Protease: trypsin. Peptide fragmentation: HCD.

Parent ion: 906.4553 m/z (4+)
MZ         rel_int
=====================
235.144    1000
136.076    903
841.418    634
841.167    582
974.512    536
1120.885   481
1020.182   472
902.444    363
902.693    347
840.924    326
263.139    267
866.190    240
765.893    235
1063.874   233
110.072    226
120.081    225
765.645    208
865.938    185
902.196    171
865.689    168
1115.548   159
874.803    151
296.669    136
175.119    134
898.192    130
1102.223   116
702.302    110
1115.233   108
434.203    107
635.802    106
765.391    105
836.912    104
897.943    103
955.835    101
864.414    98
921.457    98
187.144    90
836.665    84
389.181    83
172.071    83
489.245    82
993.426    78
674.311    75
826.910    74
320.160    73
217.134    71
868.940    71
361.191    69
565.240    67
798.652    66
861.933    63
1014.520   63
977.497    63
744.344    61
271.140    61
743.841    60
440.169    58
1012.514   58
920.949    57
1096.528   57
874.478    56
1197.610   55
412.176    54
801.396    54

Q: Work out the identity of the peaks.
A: {"y1": 175.119, "y4^2": 296.669, "y5^2": 361.191, "y9^2": 635.802, "y11^2": 743.841, "y13^2": 864.414, "y14^2": 920.949, "y15^2": 977.497, "y24^3": 974.512, "y25^3": 1020.182, "y26^3": 1063.874, "y28^3": 1120.885, "y28^4": 840.924, "y29^4": 865.689, "b2": 263.139, "b3": 320.160, "b4": 434.203, "b5": 565.240, "b6": 702.302, "b18^2": 1012.514, "y7-17": 993.426, "a2": 235.144, "a6": 674.311, "parent-17^4": 902.196, "GN internal": 172.071, "VGN internal": 271.140, "GNMH internal": 440.169, "immonium H": 110.072, "immonium F": 120.081, "immonium Y": 136.076, "y11^2 iso1": 744.344, "y29^4 iso1": 865.938, "y29^4 iso2": 866.190, "parent-17^4 iso1": 902.444, "parent-17^4 iso2": 902.693, "y14^2 iso1": 921.457}

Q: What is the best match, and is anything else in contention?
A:
- YVGNMHGNEVLGRELLLQLSEFLC[+57.0215]EEFRNR - firm